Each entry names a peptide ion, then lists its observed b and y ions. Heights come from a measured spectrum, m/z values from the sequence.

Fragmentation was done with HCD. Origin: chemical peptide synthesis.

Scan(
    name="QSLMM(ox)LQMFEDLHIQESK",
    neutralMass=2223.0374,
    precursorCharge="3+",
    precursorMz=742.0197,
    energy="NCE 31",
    peak_list=[(147.11,438,"y1+"),(216.10,547,"b2+"),(234.14,1000,"y2+"),(246.13,203,"y4++"),(329.18,438,"b3+"),(363.19,344,"y3+"),(371.20,375,"y6++"),(427.74,344,"y7++"),(485.25,203,"y8++"),(491.25,734,"y4+"),(549.77,125,"y9++"),(604.33,891,"y5+"),(607.26,94,"b5+"),(623.31,406,"y10++"),(688.83,406,"y11++"),(741.39,828,"y6+"),(752.86,359,"y12++"),(809.40,641,"y13++"),(854.47,422,"y7+"),(882.92,281,"y14++"),(969.50,516,"y8+"),(1098.54,578,"y9+"),(1245.61,625,"y10+"),(1376.65,312,"y11+")]
)

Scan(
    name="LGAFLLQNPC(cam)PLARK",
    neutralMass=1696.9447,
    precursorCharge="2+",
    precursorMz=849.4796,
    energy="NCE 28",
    peak_list=[(147.11,21,"y1+"),(171.11,54,"b2+"),(242.15,194,"b3+"),(303.21,75,"y2+"),(374.25,86,"y3+"),(389.22,344,"b4+"),(478.26,11,"y8++"),(487.34,11,"y4+"),(502.30,344,"b5+"),(584.39,183,"y5+"),(598.83,65,"y10++"),(615.39,129,"b6+"),(655.37,97,"y11++"),(728.91,97,"y12++"),(743.45,75,"b7+"),(744.42,43,"y6+"),(764.43,65,"y13++"),(776.43,21,"b14++"),(792.94,65,"y14++"),(841.47,1000,"y7+"),(857.49,86,"b8+"),(955.51,462,"y8+"),(1083.57,462,"y9+"),(1114.57,21,"b10+"),(1196.66,376,"y10+"),(1309.74,108,"y11+"),(1395.75,11,"b13+"),(1456.81,11,"y12+")]
)

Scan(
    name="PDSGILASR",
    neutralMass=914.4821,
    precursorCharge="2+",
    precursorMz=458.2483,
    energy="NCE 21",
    peak_list=[(175.12,30,"y1+"),(213.09,560,"b2+"),(262.15,80,"y2+"),(300.12,150,"b3+"),(333.19,210,"y3+"),(357.14,100,"b4+"),(446.27,670,"y4+"),(470.22,230,"b5+"),(559.36,110,"y5+"),(583.31,80,"b6+"),(616.38,260,"y6+"),(654.35,30,"b7+"),(703.41,1000,"y7+"),(818.44,600,"y8+")]
)

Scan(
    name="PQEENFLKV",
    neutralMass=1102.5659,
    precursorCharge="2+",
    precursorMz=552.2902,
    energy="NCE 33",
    peak_list=[(118.09,140,"y1+"),(226.12,690,"b2+"),(246.18,1000,"y2+"),(355.16,380,"b3+"),(359.27,110,"y3+"),(484.20,370,"b4+"),(506.33,70,"y4+"),(598.25,550,"b5+"),(620.38,80,"y5+"),(745.32,670,"b6+"),(749.42,140,"y6+"),(858.40,240,"b7+"),(878.46,490,"y7+"),(1006.52,310,"y8+")]
)

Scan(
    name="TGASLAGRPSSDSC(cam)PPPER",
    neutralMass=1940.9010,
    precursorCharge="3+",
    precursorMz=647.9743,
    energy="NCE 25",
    peak_list=[(159.08,260,"b2+"),(175.12,30,"y1+"),(230.11,160,"b3+"),(298.16,350,"y5++"),(317.15,90,"b4+"),(378.18,50,"y6++"),(401.21,30,"y3+"),(430.23,80,"b5+"),(498.27,80,"y4+"),(501.27,50,"b6+"),(522.72,20,"y9++"),(594.29,40,"b13++"),(595.32,570,"y5+"),(614.77,70,"y11++"),(674.30,40,"b14++"),(692.82,30,"y12++"),(714.39,60,"b8+"),(721.33,620,"y13++"),(755.35,30,"y6+"),(756.85,1000,"y14++"),(813.39,400,"y15++"),(842.38,40,"y7+"),(856.90,780,"y16++"),(892.42,180,"y17++"),(920.93,110,"y18++"),(1100.53,20,"b12+"),(1187.57,30,"b13+"),(1228.53,20,"y11+"),(1347.60,70,"b14+")]
)

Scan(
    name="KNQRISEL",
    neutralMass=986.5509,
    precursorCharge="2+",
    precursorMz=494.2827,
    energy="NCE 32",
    peak_list=[(132.10,110,"y1+"),(264.16,20,"b4++"),(364.21,60,"b6++"),(428.74,160,"b7++"),(527.30,50,"b4+"),(617.36,70,"y5+"),(640.39,50,"b5+"),(727.42,70,"b6+"),(745.42,290,"y6+"),(856.46,90,"b7+"),(859.46,1000,"y7+")]
)

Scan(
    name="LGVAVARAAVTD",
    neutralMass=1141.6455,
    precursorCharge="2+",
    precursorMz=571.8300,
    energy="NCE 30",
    peak_list=[(171.11,487,"b2+"),(270.18,829,"b3+"),(334.22,66,"b7++"),(341.22,53,"b4+"),(369.73,290,"b8++"),(405.20,118,"y4+"),(440.29,26,"b5+"),(476.24,13,"y5+"),(703.37,184,"y7+"),(738.46,908,"b8+"),(802.44,13,"y8+"),(873.48,1000,"y9+"),(972.55,184,"y10+"),(1029.57,395,"y11+")]
)

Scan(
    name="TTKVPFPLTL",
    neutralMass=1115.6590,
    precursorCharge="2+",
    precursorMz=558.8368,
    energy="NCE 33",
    peak_list=[(132.10,170,"y1+"),(203.10,120,"b2+"),(233.15,1000,"y2+"),(331.20,110,"b3+"),(337.70,50,"b6++"),(386.22,340,"b7++"),(430.27,420,"b4+"),(442.77,40,"b8++"),(443.29,250,"y4+"),(493.29,70,"b9++"),(527.32,100,"b5+"),(590.35,40,"y5+"),(674.39,680,"b6+"),(687.41,130,"y6+"),(786.48,60,"y7+"),(884.52,260,"b8+"),(914.57,120,"y8+")]
)

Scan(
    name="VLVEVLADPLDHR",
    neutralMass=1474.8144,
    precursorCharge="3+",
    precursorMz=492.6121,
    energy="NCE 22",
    peak_list=[(213.16,300,"b2+"),(312.18,30,"y2+"),(312.23,40,"b3+"),(319.17,100,"y5++"),(376.69,20,"y6++"),(412.21,30,"y7++"),(427.20,20,"y3+"),(441.27,50,"b4+"),(468.75,80,"y8++"),(518.28,130,"y9++"),(540.34,20,"b5+"),(582.80,260,"y10++"),(632.34,1000,"y11++"),(637.34,110,"y5+"),(653.42,10,"b6+"),(688.88,170,"y12++"),(752.37,40,"y6+"),(823.41,50,"y7+"),(936.49,30,"y8+")]
)

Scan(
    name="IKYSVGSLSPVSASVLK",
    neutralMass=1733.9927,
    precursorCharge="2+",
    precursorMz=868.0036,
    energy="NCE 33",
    peak_list=[(147.11,210,"y1+"),(242.19,480,"b2+"),(260.20,240,"y2+"),(359.27,40,"y3+"),(405.25,340,"b3+"),(446.30,180,"y4+"),(492.28,100,"b4+"),(517.33,60,"y5+"),(591.35,130,"b5+"),(604.37,280,"y6+"),(735.40,30,"b7+"),(800.49,650,"y8+"),(811.46,210,"y16++"),(887.52,560,"y9+"),(935.52,110,"b9+"),(1000.60,230,"y10+"),(1087.64,240,"y11+"),(1131.64,30,"b11+"),(1144.66,1000,"y12+"),(1243.73,230,"y13+"),(1330.76,430,"y14+"),(1475.81,50,"b15+"),(1493.82,340,"y15+")]
)

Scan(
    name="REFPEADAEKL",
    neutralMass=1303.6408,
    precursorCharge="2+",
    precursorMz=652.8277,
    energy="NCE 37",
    peak_list=[(132.10,20,"y1+"),(260.20,260,"y2+"),(286.15,50,"b2+"),(330.16,20,"b5++"),(365.68,20,"b6++"),(389.24,20,"y3+"),(433.22,140,"b3+"),(460.28,30,"y4+"),(659.31,220,"b5+"),(730.35,100,"b6+"),(845.38,1000,"b7+"),(916.42,260,"b8+"),(1045.46,590,"b9+"),(1173.55,30,"b10+")]
)